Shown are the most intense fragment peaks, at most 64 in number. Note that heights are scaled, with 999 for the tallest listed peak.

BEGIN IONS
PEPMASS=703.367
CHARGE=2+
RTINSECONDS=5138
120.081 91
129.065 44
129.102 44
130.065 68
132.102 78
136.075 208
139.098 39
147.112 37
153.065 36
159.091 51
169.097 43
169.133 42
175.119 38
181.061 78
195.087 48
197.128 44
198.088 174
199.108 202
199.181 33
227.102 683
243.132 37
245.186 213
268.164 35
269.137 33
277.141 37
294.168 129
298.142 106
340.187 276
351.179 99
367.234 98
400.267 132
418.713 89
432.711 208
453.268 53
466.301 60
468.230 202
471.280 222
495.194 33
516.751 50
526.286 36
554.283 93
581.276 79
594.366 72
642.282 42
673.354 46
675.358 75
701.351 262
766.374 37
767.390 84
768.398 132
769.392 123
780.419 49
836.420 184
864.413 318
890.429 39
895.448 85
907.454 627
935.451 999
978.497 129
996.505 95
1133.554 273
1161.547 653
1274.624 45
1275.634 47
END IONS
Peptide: RHPYFYAPELL
Certainty: very high, 99%
Other contenders: none
Chemical formula: C69H96N16O16 | Matched intensity: 74% | Bonds covered: 8 of 10 | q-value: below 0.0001
Fragment annotation: 120.081: F immonium, 132.102: y(1), 136.075: Y immonium, 169.097: internal-AP, 199.108: internal-PE-CO, 227.102: internal-PE, 243.132: internal-EL, 245.186: y(2), 277.141: b(2)-NH3, 294.168: b(2), 340.187: internal-PEL, 351.179: b(5)^2, 432.711: b(6)^2, 453.268: y(4)-H2O, 468.230: b(7)^2, 471.280: y(4), 516.751: b(8)^2, 526.286: a(4), 554.283: b(4), 581.276: b(9)^2, 673.354: a(5), 701.351: b(5), 836.420: a(6), 864.413: b(6), 907.454: a(7), 935.451: b(7), 1133.554: a(9), 1161.547: b(9), 1274.624: b(10), 1275.634: b(10) 13C

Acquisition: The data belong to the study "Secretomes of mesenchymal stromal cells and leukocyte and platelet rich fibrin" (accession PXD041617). The biological source of the sample is Homo sapiens. Experimental condition: material: L-PRF conditioned medium; extract: conditioned medium, 3 kDa ultrafiltration. Peptides were produced with trypsin as the protease. Spectra from LTQ Orbitrap Elite, fragmentation method HCD.